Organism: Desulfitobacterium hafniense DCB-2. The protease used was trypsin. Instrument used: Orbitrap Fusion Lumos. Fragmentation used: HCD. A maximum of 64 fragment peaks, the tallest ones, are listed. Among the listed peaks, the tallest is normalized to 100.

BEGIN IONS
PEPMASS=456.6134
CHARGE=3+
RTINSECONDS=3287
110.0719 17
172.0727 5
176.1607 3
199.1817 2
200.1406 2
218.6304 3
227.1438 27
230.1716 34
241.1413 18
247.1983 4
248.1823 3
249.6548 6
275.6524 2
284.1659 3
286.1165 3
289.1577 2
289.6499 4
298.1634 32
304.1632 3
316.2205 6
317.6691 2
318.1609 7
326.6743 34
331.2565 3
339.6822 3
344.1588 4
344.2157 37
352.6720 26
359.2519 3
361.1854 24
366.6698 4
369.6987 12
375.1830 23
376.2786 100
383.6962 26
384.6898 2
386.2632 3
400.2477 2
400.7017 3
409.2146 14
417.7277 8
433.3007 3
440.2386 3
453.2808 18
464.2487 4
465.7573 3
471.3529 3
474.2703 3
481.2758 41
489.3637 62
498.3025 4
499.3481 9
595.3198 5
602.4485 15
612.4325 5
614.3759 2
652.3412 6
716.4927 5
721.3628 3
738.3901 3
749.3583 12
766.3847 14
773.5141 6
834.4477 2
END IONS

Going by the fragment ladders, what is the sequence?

With a charge of 3+, the precursor at m/z 456.6134 amounts to 1366.818 Da as a neutral molecule.

Take water plus a proton (19.018) as the start and read the y series from the C-terminus:
y1 376.2786: +357.2608 = K(+229.16)
y2 489.3637: +113.0851 = L/I
y3 602.4485: +113.0848 = L/I
y4 716.4927: +114.0442 = N
y5 773.5141: +57.0214 = G
From: last y ion; to: whole peptide (MH+); difference: 594.31 = a stretch of undetermined residues

From the N-terminus, the b series, with one proton (1.007) as its origin:
b1 344.2157: +343.2084 = N with the terminal +229.16
b2 481.2758: +137.0601 = H
b3 595.3198: +114.0440 = N
b4 652.3412: +57.0214 = G
b5 766.3847: +114.0435 = N
Step from the final b ion to the whole peptide (MH+ - H2O): 583.43 = a stretch of undetermined residues

We match the spectrum to [TMT6plex]-NHNGNLIK[TMT6plex], calculated mass 1366.809 Da. The mass differences alone cannot distinguish L from I.

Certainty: 0.99
Interpreted peaks: {"Imm-H": 110.0719, "internal NG": 172.0727, "tag ion": 230.1716, "b2^2": 241.1413, "internal NGN": 286.1165, "b3-H2O^2": 289.1577, "b3-NH3^2": 289.6499, "b3^2": 298.1634, "a1": 316.2205, "b4-H2O^2": 317.6691, "b4-NH3^2": 318.1609, "b4^2": 326.6743, "b1": 344.2157, "y1-NH3": 359.2519, "b5-NH3^2": 375.1830, "y1": 376.2786, "b5^2": 383.6962, "b6^2": 440.2386, "a2": 453.2808, "b2-NH3": 464.2487, "y2-H2O": 471.3529, "b2": 481.2758, "y2": 489.3637, "b3": 595.3198, "y3": 602.4485, "b4": 652.3412, "y4": 716.4927, "a5": 738.3901, "b5-NH3": 749.3583, "b5": 766.3847, "y5": 773.5141}